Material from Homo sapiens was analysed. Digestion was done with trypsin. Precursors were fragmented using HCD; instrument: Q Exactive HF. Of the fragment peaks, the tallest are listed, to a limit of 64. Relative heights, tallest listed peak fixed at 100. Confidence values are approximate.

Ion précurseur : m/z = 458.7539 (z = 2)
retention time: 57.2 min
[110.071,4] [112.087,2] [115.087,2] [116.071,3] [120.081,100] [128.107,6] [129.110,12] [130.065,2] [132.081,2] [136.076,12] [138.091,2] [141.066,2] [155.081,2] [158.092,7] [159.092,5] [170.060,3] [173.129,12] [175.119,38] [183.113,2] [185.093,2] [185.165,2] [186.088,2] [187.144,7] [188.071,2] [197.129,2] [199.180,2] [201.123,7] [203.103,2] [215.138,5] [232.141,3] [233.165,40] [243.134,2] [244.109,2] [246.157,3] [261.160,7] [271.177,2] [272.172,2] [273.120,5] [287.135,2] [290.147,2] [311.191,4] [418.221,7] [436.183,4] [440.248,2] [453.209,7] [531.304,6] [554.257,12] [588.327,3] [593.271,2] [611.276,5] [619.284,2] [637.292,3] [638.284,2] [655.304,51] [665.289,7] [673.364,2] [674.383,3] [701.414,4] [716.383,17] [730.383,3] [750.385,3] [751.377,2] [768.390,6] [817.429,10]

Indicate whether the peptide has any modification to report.
The answer is no.

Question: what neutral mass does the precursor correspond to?
915.493 Da, the result of (m/z minus 1.00728) times 2.

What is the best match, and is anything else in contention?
{"VTGQIGWR": "98%"}

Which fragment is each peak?
112.087: imm. R-NH3; 158.092: y1-NH3; 159.092: imm. W; 173.129: a2; 175.119: y1; 183.113: b2-H2O; 201.123: b2; 287.135: internal TGQ; 418.221: y3; 531.304: y4; 716.383: y6; 817.429: y7

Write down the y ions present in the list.
y1, y3, y4, y6 and y7.